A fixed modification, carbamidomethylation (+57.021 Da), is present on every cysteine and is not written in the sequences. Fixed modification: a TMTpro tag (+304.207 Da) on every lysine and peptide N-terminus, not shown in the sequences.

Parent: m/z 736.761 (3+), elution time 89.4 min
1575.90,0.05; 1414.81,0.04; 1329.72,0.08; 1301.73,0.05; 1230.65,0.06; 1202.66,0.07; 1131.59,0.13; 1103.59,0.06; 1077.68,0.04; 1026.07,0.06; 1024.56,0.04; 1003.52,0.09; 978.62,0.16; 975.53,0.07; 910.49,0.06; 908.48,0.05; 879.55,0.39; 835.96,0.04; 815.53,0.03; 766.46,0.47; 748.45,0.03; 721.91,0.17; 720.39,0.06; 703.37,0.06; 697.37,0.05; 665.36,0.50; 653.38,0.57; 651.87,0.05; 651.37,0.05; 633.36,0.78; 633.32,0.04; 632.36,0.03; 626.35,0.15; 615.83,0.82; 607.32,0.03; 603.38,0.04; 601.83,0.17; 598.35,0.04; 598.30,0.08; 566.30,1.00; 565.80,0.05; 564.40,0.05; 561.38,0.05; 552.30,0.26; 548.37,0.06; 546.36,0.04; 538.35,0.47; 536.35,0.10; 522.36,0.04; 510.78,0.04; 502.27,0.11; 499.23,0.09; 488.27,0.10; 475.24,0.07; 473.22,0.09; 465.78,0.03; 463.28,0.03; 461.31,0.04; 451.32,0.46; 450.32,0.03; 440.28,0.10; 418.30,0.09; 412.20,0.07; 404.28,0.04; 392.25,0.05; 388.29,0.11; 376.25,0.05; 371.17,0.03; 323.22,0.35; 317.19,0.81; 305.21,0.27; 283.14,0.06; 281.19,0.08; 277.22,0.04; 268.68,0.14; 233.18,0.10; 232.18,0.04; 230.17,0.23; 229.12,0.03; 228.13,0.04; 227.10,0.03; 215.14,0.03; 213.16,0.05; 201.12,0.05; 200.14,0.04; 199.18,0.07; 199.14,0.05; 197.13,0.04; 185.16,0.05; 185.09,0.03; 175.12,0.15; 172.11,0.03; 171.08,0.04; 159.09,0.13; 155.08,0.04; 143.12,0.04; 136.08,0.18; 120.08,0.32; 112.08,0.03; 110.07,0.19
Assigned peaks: 451.32 (y1 +K) | 538.35 (y2 +S) | 653.38 (y3 +D) | 766.46 (y4 +L) | 879.55 (y5 +L) | 978.62 (y6 +V) | 1077.68 (y7 +V) | 603.38 (y8 2+ +Q) | 1575.90 (y11 +SPW) | 461.31 (b1 +R) | 633.36 (b3 +GD) | 317.19 (b3 2+) | 720.39 (b4 +S) | 1003.52 (b6 +PW) | 502.27 (b6 2+) | 1131.59 (b7 +Q) | 566.30 (b7 2+) | 1230.65 (b8 +V) | 615.83 (b8 2+) | 1329.72 (b9 +V) | 665.36 (b9 2+) | 721.91 (b10 2+ +L) | 835.96 (b12 2+ +LD) | 748.45 (y4-H2O) | 703.37 (b4-NH3) | 607.32 (b8-NH3 2+) | 975.53 (a6) | 1103.59 (a7) | 1202.66 (a8) | 1301.73 (a9) | 185.09 (int. SP) | 185.16 (int. VL-CO) | 199.14 (int. VV) | 200.14 (int. QV-CO) | 201.12 (int. LD-CO) | 213.16 (int. VL) | 228.13 (int. QV) | 229.12 (int. LD) | 371.17 (int. SPW) | 412.20 (int. PWQ) | 499.23 (int. SPWQ) | 159.09 (immonium W) | 305.21 (tag ion)
Call: RGDSPWQVVLLDSK, firm
Chemical formula: C87[13C]14H164N22[15N]4O28; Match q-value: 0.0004; Source protein: Vitamin K-dependent protein C (PROC, P04070); Protein positions: 220-233; Protein's organism: Homo sapiens; Precursor neutral mass: 2207.261 Da; Order not fixed by the main ion series: G2-D3, P5-W6

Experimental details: Sampled organism(s): Homo sapiens. Protease: trypsin. How were the spectra acquired? On Orbitrap Exploris 480, using HCD.